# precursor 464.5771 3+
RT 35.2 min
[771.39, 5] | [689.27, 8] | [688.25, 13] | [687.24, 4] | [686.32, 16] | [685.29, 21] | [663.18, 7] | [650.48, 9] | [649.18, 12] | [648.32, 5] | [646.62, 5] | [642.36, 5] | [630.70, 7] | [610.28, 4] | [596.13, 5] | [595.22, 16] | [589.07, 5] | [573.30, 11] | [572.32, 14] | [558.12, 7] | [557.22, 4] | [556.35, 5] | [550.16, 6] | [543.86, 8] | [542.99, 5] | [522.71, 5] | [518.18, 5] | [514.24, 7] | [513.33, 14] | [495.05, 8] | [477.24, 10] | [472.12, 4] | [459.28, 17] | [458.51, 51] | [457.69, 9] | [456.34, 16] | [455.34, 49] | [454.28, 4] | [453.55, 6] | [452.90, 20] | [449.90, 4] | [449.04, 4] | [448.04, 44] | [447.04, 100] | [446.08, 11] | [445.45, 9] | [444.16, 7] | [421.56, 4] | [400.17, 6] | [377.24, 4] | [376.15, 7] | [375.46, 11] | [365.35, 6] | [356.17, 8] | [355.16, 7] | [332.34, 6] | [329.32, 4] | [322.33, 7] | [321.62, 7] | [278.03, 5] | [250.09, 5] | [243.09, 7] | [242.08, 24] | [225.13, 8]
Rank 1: KLSAIESWENSK (confident)
Mods: none
Formula: C61H98N16O21
Theoretical neutral mass: 1390.7092 Da
Mass error: +0.2 ppm
Bond coverage: 7 of 11
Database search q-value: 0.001
Annotated peaks: 477.24 (y(4)) | 663.18 (y(5)) | 242.08 (b(2)) | 329.32 (b(3)) | 400.17 (b(4)) | 513.33 (b(5)) | 642.36 (b(6)) | 458.51 (b(8)^2) | 356.17 (b(7)-H2O^2)

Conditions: Cleaved with trypsin. Note that fragmentation was by CID. Low-resolution MS/MS; allow 0.5 m/z on fragment masses.